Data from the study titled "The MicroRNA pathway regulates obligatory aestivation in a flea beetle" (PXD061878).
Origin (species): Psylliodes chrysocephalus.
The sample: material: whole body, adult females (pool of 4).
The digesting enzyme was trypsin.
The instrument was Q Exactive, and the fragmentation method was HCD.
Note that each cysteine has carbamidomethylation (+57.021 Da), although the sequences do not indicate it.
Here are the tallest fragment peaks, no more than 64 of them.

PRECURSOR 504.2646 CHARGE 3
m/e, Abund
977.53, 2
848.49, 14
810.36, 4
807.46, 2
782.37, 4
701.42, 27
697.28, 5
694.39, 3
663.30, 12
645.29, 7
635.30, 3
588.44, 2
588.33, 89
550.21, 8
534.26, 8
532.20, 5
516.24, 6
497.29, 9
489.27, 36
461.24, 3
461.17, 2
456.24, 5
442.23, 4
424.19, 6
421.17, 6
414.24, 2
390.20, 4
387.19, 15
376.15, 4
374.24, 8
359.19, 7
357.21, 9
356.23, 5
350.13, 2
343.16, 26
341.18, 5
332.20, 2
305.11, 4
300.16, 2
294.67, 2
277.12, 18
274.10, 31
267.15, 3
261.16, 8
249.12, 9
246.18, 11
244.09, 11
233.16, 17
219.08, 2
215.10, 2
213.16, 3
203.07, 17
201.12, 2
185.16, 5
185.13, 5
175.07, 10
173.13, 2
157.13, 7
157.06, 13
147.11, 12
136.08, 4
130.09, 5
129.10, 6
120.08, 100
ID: SDAIFEFIVDQVK 0.99
Modifications: none; Monoisotopic mass: 1509.7715 Da; Precursor error: +0.3 ppm; Bond coverage: 11 of 12; Protein: Peroxisomal multifunctional enzyme type 2 (PSYICH_LOCUS8535, A0A9P0GF57); Protein positions: 609-621; Observed mass: 1509.772 Da; Stretches of unproven order: S1-D2
Ions assigned:
147.11  y1
246.18  y2
374.24  y3
489.27  y4
588.33  y5
294.67  y5++
701.42  y6
848.49  y7
977.53  y8
203.07  b2
274.10  b3
387.19  b4
534.26  b5
663.30  b6
810.36  b7
129.10  y1-H2O
130.09  y1-NH3
356.23  y3-H2O
357.21  y3-NH3
645.29  b6-H2O
175.07  a2
359.19  a4
635.30  a6
782.37  a7
157.13  internal-AI-CO
185.13  internal-AI
185.16  internal-IV-CO
213.16  internal-IV
215.10  internal-VD
233.16  internal-IF-CO
244.09  internal-DQ
249.12  internal-FE-CO
261.16  internal-IF
277.12  internal-FE
300.16  internal-DAI
332.20  internal-AIF
343.16  internal-VDQ
390.20  internal-IFE
424.19  internal-FEF
442.23  internal-VDQV
456.24  internal-IVDQ
461.24  internal-AIFE
120.08  immonium F